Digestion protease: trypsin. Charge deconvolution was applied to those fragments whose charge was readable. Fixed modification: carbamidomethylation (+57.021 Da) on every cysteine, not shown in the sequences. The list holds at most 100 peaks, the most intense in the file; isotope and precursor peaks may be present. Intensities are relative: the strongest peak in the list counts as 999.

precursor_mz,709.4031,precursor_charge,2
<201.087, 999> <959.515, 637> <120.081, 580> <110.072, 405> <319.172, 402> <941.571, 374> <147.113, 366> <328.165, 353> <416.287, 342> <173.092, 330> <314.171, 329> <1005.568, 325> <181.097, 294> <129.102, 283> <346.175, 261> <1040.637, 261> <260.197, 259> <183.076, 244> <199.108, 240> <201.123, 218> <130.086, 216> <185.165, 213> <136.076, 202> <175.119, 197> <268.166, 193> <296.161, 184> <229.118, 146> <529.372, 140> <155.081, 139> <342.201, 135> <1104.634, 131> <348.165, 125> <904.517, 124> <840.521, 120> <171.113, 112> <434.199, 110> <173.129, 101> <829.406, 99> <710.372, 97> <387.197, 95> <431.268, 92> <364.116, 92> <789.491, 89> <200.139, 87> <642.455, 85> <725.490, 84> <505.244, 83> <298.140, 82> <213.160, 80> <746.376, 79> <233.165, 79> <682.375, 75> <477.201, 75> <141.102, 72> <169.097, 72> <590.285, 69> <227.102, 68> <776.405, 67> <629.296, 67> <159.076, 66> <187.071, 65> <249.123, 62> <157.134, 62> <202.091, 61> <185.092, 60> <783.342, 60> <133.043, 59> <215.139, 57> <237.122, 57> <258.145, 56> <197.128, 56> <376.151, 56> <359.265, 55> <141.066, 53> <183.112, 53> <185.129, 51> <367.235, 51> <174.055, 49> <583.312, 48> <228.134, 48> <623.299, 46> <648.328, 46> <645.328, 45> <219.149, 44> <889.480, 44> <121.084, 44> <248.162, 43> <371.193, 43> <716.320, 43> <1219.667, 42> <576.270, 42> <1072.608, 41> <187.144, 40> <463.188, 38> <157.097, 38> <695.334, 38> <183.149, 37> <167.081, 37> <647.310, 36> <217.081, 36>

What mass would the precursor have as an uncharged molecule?
The value is 1416.792 Da, the product of (m/z − 1.00728) and 2.

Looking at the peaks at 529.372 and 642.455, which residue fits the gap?
The peaks are 113.083 apart, matching leucine or isoleucine (L/I) with residue mass 113.084.

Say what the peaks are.
y1-H2O (129.102), y1-NH3 (130.086), y1 (147.113), a2 (173.092), b2-H2O (183.076), b2 (201.087), b2 13C (202.091), y2 (260.197), b3-H2O (296.161), b3 (314.171), y3 (359.265), internal-TDM(+15.99) (364.116), internal-DM(+15.99)L (376.151), y4 (416.287), internal-VTDM(+15.99) (463.188), internal-TDM(+15.99)L (477.201), y5 (529.372), y6 (642.455), y7-CH4SO (725.490), y7 (789.491), y8-CH4SO (840.521), y8 (904.517), y9-CH4SO (941.571), y9 (1005.568), y10-CH4SO (1040.637), y10 (1104.634)

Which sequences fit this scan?
EAIVTDM(+15.99)LLGVIK (confident, 99%)

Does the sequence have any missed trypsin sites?
Count: 0.

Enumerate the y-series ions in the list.
y1, y2, y3, y4, y5, y6, y7, y8, y9 and y10.